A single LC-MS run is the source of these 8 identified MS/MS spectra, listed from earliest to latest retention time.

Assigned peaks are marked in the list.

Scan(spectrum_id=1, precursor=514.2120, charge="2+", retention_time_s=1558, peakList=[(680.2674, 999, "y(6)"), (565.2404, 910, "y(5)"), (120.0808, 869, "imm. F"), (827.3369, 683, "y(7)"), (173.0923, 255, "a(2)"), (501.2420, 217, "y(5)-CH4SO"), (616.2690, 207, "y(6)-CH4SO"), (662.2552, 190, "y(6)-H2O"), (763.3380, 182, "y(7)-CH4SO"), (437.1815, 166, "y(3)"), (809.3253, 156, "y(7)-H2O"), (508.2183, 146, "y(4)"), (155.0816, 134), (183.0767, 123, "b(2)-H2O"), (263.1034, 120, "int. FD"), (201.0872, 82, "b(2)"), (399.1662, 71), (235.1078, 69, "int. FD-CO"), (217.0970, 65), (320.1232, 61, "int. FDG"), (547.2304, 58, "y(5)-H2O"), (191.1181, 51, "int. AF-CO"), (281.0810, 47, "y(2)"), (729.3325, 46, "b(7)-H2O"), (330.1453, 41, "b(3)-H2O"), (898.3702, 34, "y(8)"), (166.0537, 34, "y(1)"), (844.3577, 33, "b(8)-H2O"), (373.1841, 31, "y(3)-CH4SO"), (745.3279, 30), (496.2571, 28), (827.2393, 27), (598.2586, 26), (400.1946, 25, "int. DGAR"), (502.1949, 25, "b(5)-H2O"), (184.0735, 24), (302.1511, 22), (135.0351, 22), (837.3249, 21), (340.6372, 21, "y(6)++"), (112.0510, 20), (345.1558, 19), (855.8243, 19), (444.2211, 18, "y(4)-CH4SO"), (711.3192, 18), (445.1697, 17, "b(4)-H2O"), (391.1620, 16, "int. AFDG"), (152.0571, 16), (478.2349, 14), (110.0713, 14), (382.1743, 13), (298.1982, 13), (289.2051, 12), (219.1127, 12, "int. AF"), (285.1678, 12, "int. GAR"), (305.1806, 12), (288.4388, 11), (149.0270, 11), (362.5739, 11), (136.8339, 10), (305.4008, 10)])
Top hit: EAFDGARDM[+15.9949]
How sure: 99%

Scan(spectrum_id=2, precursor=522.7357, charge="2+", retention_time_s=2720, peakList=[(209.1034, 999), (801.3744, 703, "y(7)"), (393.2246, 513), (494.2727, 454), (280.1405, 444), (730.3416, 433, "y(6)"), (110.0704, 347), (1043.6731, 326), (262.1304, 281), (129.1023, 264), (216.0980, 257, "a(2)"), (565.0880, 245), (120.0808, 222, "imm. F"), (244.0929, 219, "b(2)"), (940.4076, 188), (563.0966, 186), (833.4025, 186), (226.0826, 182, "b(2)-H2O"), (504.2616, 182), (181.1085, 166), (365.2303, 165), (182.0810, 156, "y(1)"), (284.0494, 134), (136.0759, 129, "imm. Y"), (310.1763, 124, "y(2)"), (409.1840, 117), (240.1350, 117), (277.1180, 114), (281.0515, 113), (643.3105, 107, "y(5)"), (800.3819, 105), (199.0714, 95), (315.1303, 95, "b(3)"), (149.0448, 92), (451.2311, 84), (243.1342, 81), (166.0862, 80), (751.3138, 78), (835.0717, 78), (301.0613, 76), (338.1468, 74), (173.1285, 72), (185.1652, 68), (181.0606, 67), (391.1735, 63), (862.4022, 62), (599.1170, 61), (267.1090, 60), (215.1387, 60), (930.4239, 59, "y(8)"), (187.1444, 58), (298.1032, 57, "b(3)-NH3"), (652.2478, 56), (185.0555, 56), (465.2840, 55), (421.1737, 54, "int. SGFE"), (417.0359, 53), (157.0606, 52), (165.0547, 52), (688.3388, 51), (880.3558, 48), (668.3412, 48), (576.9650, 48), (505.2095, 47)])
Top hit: NEASGFEKY
How sure: 99%

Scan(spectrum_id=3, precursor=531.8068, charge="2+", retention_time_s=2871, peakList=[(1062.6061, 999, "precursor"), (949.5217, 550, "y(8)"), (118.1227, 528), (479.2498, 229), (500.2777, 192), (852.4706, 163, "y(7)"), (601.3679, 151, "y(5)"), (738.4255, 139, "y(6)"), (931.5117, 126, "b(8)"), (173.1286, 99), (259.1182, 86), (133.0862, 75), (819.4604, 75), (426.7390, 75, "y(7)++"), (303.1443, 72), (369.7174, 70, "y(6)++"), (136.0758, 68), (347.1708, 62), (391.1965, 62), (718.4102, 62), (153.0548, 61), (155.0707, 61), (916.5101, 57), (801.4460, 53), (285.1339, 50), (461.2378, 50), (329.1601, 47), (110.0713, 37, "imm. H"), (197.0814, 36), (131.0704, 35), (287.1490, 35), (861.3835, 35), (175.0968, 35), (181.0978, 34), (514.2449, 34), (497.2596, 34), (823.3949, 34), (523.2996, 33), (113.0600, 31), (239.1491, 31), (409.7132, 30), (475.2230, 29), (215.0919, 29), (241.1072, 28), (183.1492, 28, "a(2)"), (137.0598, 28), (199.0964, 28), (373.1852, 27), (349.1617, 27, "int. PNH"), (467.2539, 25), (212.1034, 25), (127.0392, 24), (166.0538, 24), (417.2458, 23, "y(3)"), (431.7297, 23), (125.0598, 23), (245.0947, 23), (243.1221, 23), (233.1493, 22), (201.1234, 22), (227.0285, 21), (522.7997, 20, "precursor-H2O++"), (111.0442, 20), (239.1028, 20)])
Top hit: LPNHAIREL
How sure: 99%

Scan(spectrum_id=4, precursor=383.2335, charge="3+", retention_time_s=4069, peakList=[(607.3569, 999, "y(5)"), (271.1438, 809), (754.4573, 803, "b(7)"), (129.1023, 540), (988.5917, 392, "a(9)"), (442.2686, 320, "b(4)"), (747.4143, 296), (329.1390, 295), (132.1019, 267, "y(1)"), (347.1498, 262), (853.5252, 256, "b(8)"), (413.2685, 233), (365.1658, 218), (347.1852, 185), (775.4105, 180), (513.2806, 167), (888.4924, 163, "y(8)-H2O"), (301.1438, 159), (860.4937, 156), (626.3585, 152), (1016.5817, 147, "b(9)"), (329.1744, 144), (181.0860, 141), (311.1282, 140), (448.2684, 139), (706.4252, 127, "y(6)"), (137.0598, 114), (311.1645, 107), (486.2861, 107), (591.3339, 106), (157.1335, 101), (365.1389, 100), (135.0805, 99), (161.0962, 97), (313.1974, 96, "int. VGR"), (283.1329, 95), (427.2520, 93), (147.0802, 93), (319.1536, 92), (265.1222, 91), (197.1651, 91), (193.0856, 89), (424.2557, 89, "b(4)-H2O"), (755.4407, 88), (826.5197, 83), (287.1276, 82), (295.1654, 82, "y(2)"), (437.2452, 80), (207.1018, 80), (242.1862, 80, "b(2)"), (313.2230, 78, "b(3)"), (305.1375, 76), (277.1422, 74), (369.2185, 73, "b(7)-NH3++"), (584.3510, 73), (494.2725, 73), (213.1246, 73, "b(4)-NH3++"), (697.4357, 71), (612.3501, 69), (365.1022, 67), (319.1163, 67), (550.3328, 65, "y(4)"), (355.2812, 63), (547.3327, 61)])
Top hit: KLAEVGRVYL
How sure: 99%

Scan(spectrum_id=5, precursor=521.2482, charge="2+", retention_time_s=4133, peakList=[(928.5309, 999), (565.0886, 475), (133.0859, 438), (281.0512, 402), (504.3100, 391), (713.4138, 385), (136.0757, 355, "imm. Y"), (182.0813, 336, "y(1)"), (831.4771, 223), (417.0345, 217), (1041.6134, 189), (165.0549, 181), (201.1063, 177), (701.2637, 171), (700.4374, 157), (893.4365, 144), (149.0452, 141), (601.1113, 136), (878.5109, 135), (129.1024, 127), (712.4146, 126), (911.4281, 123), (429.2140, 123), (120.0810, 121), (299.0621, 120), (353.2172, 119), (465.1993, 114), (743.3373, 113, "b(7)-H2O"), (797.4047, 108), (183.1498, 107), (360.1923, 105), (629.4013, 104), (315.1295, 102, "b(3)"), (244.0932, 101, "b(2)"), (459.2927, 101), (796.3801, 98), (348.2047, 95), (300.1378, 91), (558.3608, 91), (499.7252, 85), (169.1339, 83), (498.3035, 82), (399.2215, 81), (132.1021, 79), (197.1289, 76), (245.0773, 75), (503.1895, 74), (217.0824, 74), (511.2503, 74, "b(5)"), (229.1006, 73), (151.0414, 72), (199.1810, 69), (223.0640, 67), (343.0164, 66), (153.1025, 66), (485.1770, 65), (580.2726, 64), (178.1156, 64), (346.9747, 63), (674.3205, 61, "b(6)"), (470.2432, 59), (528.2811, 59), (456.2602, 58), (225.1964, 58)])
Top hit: NEAPVYSVY
How sure: 90%
Another precursor seems to contribute: IPMAAVKQAL [z=2] - y(1) 132.1021, y(4) 459.2927, y(5) 558.3608, y(6) 629.4013, y(7) 700.4374, y(8) 831.4771, y(9) 928.5309

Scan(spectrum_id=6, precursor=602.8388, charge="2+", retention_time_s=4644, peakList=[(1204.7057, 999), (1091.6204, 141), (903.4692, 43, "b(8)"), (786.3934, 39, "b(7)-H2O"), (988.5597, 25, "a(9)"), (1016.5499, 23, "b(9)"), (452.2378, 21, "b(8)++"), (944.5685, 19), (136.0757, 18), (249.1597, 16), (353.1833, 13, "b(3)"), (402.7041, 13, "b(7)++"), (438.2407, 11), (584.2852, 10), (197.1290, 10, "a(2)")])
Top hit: [-17.0265]-QLQEGKHVIGL
How sure: 90%

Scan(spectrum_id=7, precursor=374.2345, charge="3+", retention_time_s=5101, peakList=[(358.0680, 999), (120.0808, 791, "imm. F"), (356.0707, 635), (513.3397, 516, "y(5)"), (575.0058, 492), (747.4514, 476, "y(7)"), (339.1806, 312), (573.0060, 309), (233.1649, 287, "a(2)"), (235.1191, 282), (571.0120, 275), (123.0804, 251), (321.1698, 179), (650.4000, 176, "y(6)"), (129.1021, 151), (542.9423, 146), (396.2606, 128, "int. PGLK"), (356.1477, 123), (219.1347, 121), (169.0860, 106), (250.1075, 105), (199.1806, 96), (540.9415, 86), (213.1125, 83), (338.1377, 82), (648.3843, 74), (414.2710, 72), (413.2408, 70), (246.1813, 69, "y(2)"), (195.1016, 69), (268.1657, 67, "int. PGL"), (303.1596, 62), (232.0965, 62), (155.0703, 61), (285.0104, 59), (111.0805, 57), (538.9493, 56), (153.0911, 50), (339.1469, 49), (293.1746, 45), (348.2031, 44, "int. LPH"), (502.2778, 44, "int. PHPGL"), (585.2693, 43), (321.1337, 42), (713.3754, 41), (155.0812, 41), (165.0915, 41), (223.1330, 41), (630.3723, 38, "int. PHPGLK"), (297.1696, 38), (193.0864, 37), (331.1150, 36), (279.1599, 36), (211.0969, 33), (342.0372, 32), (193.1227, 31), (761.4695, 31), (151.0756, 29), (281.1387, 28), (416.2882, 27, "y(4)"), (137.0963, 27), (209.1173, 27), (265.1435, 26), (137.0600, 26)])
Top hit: FLLPHPGLKV
How sure: 99%

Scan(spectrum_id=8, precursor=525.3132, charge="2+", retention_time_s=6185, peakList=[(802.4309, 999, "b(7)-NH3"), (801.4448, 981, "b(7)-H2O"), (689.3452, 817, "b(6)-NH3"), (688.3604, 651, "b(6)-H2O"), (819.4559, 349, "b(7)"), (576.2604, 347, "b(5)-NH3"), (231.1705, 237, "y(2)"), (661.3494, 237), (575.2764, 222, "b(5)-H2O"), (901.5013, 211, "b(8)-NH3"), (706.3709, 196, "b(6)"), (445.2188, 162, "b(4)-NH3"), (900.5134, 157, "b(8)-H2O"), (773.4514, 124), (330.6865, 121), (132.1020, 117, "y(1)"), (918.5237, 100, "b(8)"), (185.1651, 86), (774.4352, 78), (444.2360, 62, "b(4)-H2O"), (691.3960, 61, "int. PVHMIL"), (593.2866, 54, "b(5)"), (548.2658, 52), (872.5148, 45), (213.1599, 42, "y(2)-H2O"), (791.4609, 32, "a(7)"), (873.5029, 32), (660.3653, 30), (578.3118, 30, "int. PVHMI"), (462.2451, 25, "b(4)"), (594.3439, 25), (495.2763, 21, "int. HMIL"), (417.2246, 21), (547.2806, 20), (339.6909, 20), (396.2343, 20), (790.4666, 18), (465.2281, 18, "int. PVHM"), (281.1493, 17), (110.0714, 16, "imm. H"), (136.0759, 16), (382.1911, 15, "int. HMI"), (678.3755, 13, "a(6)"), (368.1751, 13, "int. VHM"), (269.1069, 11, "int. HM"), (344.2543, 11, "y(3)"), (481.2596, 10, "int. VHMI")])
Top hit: QPVHMILVL
How sure: 99%

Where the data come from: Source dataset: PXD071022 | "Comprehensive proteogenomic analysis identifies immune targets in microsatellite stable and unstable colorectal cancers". Taxonomy: Homo sapiens. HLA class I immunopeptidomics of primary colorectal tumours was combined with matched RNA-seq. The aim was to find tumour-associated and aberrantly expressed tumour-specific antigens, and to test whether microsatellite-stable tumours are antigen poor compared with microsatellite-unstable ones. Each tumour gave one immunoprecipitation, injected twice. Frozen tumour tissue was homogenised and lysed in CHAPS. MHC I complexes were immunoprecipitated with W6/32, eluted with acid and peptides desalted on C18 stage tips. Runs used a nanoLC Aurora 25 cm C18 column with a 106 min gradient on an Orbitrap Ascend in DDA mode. Digestion protocol: none (no protease). Analysis was carried out on Orbitrap Ascend.